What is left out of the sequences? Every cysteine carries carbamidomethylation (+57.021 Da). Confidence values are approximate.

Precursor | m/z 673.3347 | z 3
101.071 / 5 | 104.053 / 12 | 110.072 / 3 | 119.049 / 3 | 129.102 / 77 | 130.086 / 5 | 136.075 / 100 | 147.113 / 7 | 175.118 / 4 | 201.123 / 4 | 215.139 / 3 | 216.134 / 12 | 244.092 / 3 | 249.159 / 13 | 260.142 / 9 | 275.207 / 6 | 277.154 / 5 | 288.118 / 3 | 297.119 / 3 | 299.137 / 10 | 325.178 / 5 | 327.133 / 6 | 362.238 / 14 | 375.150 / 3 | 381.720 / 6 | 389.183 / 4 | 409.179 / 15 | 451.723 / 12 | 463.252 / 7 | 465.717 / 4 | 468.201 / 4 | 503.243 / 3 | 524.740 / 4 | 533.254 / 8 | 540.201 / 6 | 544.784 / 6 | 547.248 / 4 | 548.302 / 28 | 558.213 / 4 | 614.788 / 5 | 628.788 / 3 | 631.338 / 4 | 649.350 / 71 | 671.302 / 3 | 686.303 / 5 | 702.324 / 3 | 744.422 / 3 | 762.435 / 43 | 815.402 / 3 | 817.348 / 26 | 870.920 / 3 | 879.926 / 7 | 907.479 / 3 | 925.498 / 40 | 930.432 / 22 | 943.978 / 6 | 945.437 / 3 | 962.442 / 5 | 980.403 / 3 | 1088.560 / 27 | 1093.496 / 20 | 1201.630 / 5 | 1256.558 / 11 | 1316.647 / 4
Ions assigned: 147.11 y1+ +K | 275.21 y2+ +K | 362.24 y3+ +S | 548.30 y5+ +GE | 649.35 y6+ +T | 325.18 y6++ | 762.44 y7+ +I | 381.72 y7++ | 925.50 y8+ +Y | 463.25 y8++ | 1088.56 y9+ +Y | 544.78 y9++ | 815.40 y14++ | 879.93 y15++ +E | 943.98 y16++ +K | 260.14 b2+ +MK | 389.18 b3+ +E | 702.32 b6+ +GQQ | 817.35 b7+ +D | 409.18 b7++ | 930.43 b8+ +I | 465.72 b8++ | 1093.50 b9+ +Y | 547.25 b9++ | 1256.56 b10+ +Y | 628.79 b10++ | 129.10 y1-H2O+ | 130.09 y1-NH3+ | 631.34 y6-H2O+ | 744.42 y7-H2O+ | 907.48 y8-H2O+ | 870.92 y15-H2O++ | 215.14 internal IT | 216.13 internal SK | 244.09 internal QD | 249.16 internal IY-CO | 277.15 internal IY | 288.12 internal TGE | 299.14 internal YY-CO | 327.13 internal YY | 375.15 internal TGES | 101.07 Q immonium | 104.05 M immonium | 136.08 Y immonium
Best candidate: MKEGQQDIYYITGESKK (confident, 99%)
Modifications: none | Molecular formula: C88H140N22O30S | Error: -0.2 ppm | Matched intensity: 88% | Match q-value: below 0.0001 | Organism: Marchantia polymorpha | Measured neutral mass: 2016.982 Da | Residues the ladder does not order: G4-Q6, G13-E14

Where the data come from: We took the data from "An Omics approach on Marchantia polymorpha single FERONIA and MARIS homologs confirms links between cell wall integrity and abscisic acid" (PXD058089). This one is from Marchantia polymorpha. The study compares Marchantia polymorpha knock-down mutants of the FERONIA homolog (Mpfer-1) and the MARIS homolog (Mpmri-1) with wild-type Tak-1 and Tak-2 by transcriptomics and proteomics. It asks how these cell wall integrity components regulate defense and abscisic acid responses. Sample conditions: run type: fraction series; material: thallus with rhizoids; pooled conditions: Tak-1, Tak-2, Mpfer-1, Mpmri-1; extract: strong cation exchange fractionation; fraction: SCX fraction 8. Protein digestion was performed with trypsin. The mass spectrometer used was Q Exactive Plus, with HCD as the fragmentation method.